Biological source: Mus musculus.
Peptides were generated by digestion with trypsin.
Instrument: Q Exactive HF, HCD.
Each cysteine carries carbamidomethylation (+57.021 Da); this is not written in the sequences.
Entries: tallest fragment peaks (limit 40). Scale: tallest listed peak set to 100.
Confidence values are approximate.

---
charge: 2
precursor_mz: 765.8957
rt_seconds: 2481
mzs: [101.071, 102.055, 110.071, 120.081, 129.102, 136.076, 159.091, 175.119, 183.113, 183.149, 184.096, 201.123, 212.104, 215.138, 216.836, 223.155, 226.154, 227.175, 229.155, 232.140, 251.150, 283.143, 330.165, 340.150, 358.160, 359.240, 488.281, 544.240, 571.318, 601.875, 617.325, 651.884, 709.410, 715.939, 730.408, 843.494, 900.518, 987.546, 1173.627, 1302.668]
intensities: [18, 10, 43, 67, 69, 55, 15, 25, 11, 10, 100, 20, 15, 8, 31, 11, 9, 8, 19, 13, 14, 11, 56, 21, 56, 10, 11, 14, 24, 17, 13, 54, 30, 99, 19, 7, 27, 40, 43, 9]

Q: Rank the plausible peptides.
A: K[+100.0160]EWSGLLEELAR (confident)

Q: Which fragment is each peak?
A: {"102.055": "imm. E", "159.091": "imm. W", "175.119": "y1", "201.123": "a1", "330.165": "a2", "340.150": "b2-H2O", "358.160": "b2", "359.240": "y3", "488.281": "y4", "544.240": "b3", "617.325": "y5", "730.408": "y6", "843.494": "y7", "900.518": "y8", "987.546": "y9", "1173.627": "y10", "1302.668": "y11"}

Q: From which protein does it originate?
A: ATP-dependent 6-phosphofructokinase, platelet type (Pfkp, Q9WUA3), residues 138 to 149.

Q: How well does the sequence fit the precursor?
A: The error is +2.8 ppm relative to the theoretical m/z of 765.8936.

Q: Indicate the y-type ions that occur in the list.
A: y1, y3, y4, y5, y6, y7, y8, y9, y10 and y11.

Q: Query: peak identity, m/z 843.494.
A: Peak m/z 843.494 -> y7: the last 7 residues (LLEELAR), charge 1+.